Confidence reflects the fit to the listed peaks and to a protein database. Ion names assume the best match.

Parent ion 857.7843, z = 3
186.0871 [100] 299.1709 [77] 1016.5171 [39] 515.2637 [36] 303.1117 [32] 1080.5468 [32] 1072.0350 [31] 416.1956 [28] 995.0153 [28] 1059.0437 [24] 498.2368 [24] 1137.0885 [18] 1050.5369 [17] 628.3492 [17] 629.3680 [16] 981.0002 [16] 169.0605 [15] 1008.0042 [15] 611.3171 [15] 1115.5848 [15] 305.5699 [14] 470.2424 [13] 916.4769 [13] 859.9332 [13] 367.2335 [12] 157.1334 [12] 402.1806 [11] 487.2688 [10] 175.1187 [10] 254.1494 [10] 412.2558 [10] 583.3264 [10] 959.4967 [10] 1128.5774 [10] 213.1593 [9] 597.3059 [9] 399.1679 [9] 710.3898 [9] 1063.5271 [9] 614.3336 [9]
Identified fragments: 175.12 (y1), 859.93 (y14++), 916.48 (y15++), 981.00 (y16++), 1016.52 (y17++), 1080.55 (y18++), 1137.09 (y19++), 186.09 (b2), 299.17 (b3), 412.26 (b4), 1008.00 (y17-NH3++), 1072.04 (y18-NH3++), 1128.58 (y19-NH3++), 169.06 (b2-NH3)
Likeliest peptide: ANLLQAEIEELR[Deamidated]ATLEQTERSR - very low
Observed mass: 2570.331 Da

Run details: Species of origin: Mus musculus. Male mice were fed a heavy-lysine SILAC diet for 3-week pulses at different ages (weaning to 7 weeks, with or without a 3-week light chase; 12–15 weeks; 42–45 weeks). The study measured new protein incorporation into cartilage, bone, skin and plasma to follow proteome turnover during skeletal growth and ageing. Sample conditions: treatment: pulsed SILAC heavy lysine diet. Proteins were proteolysed with trypsin. Fragmentation | HCD.